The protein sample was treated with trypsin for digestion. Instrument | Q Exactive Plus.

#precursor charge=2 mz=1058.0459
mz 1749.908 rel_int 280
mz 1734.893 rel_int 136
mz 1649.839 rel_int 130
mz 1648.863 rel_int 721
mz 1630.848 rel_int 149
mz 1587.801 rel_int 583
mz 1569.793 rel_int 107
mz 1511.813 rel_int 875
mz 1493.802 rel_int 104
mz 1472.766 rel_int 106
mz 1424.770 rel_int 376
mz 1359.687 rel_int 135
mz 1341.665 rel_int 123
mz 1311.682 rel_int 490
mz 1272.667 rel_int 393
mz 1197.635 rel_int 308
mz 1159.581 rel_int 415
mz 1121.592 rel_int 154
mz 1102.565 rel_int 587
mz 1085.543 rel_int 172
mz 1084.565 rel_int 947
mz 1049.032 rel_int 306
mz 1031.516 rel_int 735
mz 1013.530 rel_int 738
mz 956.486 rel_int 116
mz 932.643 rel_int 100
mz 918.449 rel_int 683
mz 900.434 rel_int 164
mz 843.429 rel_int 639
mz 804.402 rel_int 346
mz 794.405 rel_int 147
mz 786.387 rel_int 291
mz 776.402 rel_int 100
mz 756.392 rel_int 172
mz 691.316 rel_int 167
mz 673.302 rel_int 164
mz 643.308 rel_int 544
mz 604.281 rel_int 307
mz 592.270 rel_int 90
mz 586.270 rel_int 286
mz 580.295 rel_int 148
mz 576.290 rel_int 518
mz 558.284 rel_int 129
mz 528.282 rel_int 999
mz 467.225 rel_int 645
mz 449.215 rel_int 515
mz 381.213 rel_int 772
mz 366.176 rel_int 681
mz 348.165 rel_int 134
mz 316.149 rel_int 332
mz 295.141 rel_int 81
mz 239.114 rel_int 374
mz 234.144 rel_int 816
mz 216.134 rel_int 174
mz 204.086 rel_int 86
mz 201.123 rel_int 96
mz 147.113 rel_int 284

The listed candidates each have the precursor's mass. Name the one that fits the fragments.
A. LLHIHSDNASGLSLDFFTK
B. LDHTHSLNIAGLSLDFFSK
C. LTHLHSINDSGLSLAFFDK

Option B, LDHTHSLNIAGLSLDFFSK. Looking at matched b and y ions, we get 1 for A, 31 for B and 3 for C.

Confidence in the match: 99%
Peak assignments: y4 (528.28), y10 (1084.57), y14 (1511.81), y2 (234.14), y3 (381.21), y9 (1013.53), b9 (1031.52), y15 (1648.86), b8 (918.45), b3 (366.18), b4 (467.23), y7 (843.43), b10 (1102.57), b15 (1587.80), y5 (643.31), a5 (576.29), b4-H2O (449.22), y12 (1311.68), b11 (1159.58), b12 (1272.67), y13 (1424.77), internal HT (239.11), b7 (804.40), internal SLD (316.15), y11 (1197.64), b5 (604.28), prec-H2O^2+ (1049.03), b7-H2O (786.39), b5-H2O (586.27), y1 (147.11), y16 (1749.91), y2-H2O (216.13), b10-NH3 (1085.54), y6 (756.39), b6 (691.32), b6-H2O (673.30), b8-H2O (900.43), y15-H2O (1630.85), b11^2+ (580.30), b15^2+ (794.41), b16 (1734.89), b13 (1359.69), b3-H2O (348.17), b13-H2O (1341.67), b15-H2O (1569.79), b14 (1472.77), y14-H2O (1493.80), a7 (776.40), a2 (201.12), internal FF (295.14)